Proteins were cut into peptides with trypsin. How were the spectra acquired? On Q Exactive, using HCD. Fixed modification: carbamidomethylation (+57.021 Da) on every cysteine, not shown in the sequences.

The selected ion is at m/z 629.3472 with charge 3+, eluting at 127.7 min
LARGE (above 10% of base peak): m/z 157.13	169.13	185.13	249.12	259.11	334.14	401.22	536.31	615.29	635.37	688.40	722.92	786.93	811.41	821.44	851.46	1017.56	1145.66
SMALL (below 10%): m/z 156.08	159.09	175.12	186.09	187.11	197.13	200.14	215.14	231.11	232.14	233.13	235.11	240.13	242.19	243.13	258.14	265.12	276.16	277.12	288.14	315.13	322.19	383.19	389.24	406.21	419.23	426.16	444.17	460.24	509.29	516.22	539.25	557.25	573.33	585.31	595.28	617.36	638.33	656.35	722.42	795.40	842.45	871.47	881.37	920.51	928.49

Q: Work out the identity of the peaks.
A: 276.16 = y2 | 389.24 = y3 | 536.31 = y4 | 635.37 = y5 | 821.44 = y7 | 920.51 = y8 | 1017.56 = y9 | 509.29 = y9(2+) | 1145.66 = y10 | 573.33 = y10(2+) | 722.42 = y13(2+) | 786.93 = y14(2+) | 851.46 = y15(2+) | 185.13 = b2 | 258.14 = y2-H2O | 617.36 = y5-H2O | 842.45 = y15-H2O(2+) | 157.13 = a2 | 169.13 = int. PV-CO | 186.09 = int. AN | 197.13 = int. PV | 215.14 = int. LE-CO | 242.19 = int. LK | 243.13 = int. LE | 315.13 = int. EAN | 383.19 = int. PVAD | 444.17 = int. EEAN | 722.92 = y13(2+) M+1

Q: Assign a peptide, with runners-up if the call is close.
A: {"ALEEANLKPVADVFLEK": "99%"}

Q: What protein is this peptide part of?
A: Trigger factor (tig, O67358), residues 111 to 127.

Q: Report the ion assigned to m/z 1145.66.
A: Identity of m/z 1145.66: y10 - the last 10 residues (KPVADVFLEK), charge 1+.